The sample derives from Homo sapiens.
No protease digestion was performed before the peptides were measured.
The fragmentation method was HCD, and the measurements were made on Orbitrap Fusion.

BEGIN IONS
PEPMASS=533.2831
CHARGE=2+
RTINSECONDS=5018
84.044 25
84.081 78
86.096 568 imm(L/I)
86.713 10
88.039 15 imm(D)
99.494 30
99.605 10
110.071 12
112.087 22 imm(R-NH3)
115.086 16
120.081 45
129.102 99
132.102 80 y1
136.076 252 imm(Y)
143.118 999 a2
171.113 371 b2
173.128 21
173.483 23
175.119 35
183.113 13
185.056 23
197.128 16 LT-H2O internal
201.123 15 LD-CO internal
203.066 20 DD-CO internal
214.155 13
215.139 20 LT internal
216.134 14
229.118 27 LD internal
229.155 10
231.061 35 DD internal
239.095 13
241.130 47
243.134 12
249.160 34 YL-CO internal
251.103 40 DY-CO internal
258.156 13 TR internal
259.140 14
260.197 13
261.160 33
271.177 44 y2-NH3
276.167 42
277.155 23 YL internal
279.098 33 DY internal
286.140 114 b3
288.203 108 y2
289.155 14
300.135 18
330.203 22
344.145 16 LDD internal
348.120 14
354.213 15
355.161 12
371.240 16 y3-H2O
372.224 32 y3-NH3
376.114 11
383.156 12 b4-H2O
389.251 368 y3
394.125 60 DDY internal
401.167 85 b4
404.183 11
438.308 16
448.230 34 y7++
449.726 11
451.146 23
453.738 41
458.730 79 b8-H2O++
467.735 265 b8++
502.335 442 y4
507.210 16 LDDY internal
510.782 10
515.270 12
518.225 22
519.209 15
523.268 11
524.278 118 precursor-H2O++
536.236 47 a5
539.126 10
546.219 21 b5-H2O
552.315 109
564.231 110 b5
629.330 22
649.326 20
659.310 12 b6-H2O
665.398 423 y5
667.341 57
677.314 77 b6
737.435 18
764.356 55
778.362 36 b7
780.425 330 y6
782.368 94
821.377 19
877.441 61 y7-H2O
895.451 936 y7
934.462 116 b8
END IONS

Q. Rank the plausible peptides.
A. GLDDYLTRL
Match probability: 0.99

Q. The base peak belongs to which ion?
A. m/z 143.118 corresponds to a2, i.e. the first 2 residues (GL), charge 1+, minus CO.

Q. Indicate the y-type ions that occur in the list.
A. y1, y2, y3, y4, y5, y6 and y7.

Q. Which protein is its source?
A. Centrosomal protein of 120 kDa (CEP120, Q8N960), residues 940 to 948.